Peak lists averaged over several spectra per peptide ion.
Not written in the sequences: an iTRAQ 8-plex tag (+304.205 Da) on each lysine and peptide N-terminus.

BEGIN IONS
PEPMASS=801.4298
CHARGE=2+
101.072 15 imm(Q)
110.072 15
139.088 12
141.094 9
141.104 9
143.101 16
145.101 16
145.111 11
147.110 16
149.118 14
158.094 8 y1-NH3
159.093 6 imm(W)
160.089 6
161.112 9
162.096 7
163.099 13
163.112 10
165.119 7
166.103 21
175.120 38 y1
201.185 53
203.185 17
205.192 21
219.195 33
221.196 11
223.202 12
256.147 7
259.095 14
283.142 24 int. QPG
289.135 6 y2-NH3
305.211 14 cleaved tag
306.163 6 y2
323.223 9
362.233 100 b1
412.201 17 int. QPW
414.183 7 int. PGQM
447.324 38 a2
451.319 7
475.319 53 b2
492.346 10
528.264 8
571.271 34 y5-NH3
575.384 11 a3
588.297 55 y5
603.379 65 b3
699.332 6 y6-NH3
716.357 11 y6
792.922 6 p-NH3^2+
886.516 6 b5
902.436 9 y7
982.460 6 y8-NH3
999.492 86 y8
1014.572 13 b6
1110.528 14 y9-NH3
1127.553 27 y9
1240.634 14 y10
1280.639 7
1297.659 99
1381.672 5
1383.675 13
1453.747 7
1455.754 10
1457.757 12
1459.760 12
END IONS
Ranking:
1. GIQPWQPGQMR [0.99]
PTMs: only the fixed ones | Theoretical neutral mass: 1600.8451 Da | Share of listed intensity explained: 55% | Order not shown by the fragments: P7-Q9

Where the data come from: Source species: Escherichia coli. The fragmentation method was HCD.